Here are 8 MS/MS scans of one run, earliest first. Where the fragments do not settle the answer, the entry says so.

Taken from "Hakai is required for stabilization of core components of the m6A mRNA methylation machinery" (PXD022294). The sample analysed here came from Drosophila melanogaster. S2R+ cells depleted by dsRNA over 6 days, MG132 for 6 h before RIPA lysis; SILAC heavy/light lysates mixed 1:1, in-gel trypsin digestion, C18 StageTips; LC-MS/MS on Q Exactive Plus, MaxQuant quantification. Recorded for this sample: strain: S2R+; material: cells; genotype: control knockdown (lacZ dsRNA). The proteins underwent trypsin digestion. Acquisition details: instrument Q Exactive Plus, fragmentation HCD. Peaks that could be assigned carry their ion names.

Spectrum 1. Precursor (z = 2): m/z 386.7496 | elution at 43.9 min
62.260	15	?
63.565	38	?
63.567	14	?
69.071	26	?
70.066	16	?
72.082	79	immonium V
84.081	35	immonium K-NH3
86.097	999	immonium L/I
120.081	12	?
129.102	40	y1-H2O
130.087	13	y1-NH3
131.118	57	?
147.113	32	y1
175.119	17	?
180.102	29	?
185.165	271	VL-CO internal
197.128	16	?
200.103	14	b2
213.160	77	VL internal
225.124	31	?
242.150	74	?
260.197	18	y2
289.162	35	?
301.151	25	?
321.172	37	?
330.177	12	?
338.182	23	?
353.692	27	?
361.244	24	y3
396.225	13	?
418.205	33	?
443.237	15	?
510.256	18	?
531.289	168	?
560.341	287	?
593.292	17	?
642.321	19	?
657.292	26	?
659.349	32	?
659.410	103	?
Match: AQVLTLK
Estimated probability: 20%
Alternatives: AAVAVTLK, probability 10%; LNLATLK, probability 5%; something unlisted, probability 65%
More than one sequence is compatible with the scan.

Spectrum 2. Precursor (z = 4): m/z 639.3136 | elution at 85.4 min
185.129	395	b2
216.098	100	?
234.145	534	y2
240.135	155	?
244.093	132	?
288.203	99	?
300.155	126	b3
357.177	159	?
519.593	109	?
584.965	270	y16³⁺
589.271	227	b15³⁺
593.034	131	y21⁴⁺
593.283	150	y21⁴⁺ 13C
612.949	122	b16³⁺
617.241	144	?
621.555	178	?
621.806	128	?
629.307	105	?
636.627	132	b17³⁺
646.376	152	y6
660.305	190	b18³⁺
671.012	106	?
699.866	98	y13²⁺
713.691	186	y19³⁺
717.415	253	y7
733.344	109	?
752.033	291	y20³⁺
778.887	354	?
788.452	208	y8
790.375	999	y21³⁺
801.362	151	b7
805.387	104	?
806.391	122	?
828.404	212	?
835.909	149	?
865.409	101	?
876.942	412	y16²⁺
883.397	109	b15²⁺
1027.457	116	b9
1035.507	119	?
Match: ALDDEKEPEQKSEEHAAAVLESK isolated at M+1
Estimated probability: 99%
Alternatives: none found
Modifications: none
Monoisotopic mass: 2552.2242 Da
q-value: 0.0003

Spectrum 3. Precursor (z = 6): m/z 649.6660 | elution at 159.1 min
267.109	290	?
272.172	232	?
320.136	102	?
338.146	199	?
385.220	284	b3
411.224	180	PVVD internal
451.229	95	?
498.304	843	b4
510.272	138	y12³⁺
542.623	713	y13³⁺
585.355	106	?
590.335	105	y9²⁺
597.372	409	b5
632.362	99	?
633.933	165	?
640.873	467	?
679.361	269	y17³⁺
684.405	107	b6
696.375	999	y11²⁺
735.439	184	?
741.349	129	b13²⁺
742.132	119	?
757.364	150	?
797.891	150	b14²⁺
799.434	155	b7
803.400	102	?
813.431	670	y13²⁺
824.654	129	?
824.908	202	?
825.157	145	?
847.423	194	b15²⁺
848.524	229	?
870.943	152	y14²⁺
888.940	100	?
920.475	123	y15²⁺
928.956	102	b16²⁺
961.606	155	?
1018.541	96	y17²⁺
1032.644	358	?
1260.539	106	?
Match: RVEIVSDEEDATHIVYPVVDPHPDEYARPIFKR isolated at M+1
Estimated probability: 90%
Alternatives: none found
Modifications: none
Monoisotopic mass: 3890.9592 Da
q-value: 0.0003

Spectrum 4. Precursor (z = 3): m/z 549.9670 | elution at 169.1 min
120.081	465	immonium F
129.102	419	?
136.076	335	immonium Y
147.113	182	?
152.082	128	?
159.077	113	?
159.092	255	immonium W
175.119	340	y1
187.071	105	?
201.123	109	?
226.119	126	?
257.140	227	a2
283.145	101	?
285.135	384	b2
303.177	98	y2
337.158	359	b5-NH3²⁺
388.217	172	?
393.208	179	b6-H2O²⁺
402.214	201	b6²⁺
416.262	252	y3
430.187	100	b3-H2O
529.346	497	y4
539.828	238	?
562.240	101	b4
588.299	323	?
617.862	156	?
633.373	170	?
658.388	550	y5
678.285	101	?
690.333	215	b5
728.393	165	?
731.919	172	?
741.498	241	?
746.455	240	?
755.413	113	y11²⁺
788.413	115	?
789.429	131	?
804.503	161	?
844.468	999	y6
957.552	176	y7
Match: HFYNKIWEILQR isolated at M+1
Estimated probability: 99%
Alternatives: none found
Modifications: none
Monoisotopic mass: 1645.8729 Da
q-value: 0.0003

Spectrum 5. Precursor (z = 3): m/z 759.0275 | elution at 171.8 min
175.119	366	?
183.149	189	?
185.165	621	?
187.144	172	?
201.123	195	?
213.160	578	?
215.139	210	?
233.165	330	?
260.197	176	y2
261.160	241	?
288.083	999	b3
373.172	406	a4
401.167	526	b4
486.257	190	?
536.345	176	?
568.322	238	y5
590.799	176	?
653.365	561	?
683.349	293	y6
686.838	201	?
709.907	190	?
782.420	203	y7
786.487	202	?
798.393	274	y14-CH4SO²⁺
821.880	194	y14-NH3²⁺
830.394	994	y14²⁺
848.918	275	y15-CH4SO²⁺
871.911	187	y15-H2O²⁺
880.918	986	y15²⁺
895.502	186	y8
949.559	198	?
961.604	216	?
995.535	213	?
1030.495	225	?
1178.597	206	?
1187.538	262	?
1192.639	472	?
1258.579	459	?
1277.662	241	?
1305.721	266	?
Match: N[Deamidated]GDLITPNDYM[Oxidation]QLVDGHNLK isolated at M+1
Estimated probability: 90%
Alternatives: none found
Modifications: deamidation on N1 and oxidation on M11
Monoisotopic mass: 2273.0634 Da

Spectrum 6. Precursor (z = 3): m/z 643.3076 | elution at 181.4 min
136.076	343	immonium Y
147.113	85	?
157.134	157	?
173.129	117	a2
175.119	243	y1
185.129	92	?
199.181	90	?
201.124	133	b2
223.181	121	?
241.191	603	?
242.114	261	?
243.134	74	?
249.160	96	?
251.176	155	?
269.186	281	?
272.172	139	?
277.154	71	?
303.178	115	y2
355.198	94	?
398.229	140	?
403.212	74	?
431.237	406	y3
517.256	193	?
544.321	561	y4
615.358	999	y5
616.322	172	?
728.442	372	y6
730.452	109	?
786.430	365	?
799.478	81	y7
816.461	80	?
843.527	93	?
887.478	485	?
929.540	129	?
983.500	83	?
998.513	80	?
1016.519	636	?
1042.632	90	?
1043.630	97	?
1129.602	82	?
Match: LSYLLGDAQDALAIQQR with an iron(III) ion in place of three protons (+52.911 Da) (unlocalised)
Estimated probability: 90%
Alternatives: none found

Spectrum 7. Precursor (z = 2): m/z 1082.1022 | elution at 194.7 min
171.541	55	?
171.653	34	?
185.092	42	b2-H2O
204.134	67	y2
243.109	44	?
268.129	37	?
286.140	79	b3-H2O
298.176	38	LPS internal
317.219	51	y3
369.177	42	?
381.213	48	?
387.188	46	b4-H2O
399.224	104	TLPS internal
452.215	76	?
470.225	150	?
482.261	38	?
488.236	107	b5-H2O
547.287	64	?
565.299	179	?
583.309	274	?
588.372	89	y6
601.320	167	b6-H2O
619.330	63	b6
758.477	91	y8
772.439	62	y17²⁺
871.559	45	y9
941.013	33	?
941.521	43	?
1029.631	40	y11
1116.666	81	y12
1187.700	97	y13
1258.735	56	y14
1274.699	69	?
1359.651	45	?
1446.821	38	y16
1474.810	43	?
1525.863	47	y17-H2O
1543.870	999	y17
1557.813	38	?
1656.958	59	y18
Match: TTTTTLPSTAASSALGLGTIIGK isolated at M+1
Estimated probability: 99%
Alternatives: none found
Modifications: none
Monoisotopic mass: 2161.1842 Da
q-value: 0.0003

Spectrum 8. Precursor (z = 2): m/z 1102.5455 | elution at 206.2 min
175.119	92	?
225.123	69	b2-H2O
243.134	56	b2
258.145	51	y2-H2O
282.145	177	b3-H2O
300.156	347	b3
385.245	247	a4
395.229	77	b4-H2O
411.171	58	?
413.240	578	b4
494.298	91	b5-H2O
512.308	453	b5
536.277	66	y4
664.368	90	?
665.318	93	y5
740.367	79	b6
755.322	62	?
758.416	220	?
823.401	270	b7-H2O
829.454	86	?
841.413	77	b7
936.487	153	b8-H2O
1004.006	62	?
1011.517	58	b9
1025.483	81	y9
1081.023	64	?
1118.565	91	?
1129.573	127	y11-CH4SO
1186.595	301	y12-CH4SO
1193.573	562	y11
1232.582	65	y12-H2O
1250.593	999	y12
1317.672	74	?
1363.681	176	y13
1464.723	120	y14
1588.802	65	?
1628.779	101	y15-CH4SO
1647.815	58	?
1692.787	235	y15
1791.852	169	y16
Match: [Acetyl]-LSGIVC[Nethylmaleimide]TIGPASSSVEM[Oxidation]LEK
Estimated probability: 80%
Alternatives: something unlisted, probability 20%